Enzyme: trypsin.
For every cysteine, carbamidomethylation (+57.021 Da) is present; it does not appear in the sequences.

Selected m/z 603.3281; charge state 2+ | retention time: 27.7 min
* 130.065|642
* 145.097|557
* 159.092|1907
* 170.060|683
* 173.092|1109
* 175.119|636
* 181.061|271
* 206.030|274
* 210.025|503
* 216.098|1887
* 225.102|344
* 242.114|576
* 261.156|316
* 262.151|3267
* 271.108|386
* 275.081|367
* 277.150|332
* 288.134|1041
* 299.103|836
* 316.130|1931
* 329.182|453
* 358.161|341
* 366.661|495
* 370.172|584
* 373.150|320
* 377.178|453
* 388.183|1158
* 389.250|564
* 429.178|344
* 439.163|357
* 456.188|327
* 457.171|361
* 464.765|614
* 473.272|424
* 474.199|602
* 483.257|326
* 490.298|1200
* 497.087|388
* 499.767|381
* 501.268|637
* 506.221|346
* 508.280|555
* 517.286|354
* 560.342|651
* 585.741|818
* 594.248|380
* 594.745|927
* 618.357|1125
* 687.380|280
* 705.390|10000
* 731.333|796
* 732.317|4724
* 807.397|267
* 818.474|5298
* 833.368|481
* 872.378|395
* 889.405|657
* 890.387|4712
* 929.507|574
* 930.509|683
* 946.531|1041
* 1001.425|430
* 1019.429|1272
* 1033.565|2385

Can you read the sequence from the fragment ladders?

With m/z 603.3281 and charge 2+, the precursor has a neutral mass of 1204.642 Da.

Take water plus a proton (19.018) as the start and read the y series from the C-terminus:
y1 175.119: +156.101 = R
y3 389.250: +214.131 = a gap that fits L/I + T (order open)
y4 490.298: +101.048 = T
y5 618.357: +128.059 = Q
y6 705.390: +87.033 = S
y7 818.474: +113.084 = L/I
y8 946.531: +128.057 = Q
y9 1033.565: +87.034 = S
Delta mass, final y ion to intact peptide (MH+): 172.08 = a gap that fits A + T (order open)

The b ions, taken from the N-terminus, build up from a proton (1.007):
b2 173.092: +172.085 = a gap that fits A + T (order open)
b4 388.183: +215.091 = a gap that fits N + T, or Q + S (order open)
b5 501.268: +113.085 = L/I

From these steps alone: {172.085}SQLSQT{214.131}R. I and L are not distinguished.

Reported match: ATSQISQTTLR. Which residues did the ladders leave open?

Gap 172.085 -> AT (172.085)
Gap 214.131 -> TL (214.132)
Peptide mass: 1204.641 Da (calculated).

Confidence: 99%
Assigned peaks:
145.10	a2
173.09	b2
175.12	y1
216.10	int. SQ
242.11	b3-18
329.18	int. SQI
370.17	b4-18
388.18	b4
389.25	y3
464.77	y8-18^2
473.27	y4-17
483.26	b5-18
490.30	y4
501.27	b5
508.28	y9-18^2
517.29	y9^2
618.36	y5
687.38	y6-18
705.39	y6
818.47	y7
929.51	y8-17
946.53	y8
1033.57	y9